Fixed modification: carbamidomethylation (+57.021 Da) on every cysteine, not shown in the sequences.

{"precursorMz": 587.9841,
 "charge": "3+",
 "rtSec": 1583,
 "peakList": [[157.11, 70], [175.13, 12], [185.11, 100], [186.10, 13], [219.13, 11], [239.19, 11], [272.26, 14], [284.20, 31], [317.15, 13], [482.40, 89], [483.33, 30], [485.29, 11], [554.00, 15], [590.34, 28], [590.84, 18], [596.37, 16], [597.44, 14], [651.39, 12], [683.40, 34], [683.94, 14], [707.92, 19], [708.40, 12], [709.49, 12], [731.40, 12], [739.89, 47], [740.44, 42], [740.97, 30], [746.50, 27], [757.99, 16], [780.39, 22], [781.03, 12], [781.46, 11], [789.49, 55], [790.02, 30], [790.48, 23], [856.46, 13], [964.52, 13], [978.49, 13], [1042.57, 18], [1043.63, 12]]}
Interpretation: ALVIGEHGENM(+15.99)LPLPR
P(correct): 99%
Modified residues: oxidation on M11; Elemental formula: C77H128N22O23S; Calculated mass: 1760.9243 Da; Precursor mass error: +3.5 ppm; Intensity explained: 58%; Bond coverage: 9 of 15; Protein: Malate dehydrogenase (mdh, A9A450); Position in protein: 167-182; Species: Nitrosopumilus maritimus; Residues whose order the peaks leave open: A1-L2, G5-E6, G8-E9, N10-L12, P13-L14
Matched peaks:
157.11 → a2 or y1-H2O
175.13 → y1
185.11 → b2
272.26 → y2
284.20 → b3
482.40 → y4
483.33 → y4 isotope
590.34 → y10 2+
683.40 → y12 2+
739.89 → y13 2+
780.39 → y14-H2O 2+
789.49 → y14 2+
856.46 → y7
1042.57 → y9
1043.63 → y9 isotope

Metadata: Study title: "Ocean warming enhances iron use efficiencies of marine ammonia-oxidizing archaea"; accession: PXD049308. Species sampled: Nitrosopumilus maritimus SCM1. The sample: strain: SCM1; material: whole cells; medium: trace metal clean medium with 1 mM ammonia. The digestion used trypsin. MS used: Orbitrap Fusion. Fragment tolerance: 0.5 m/z.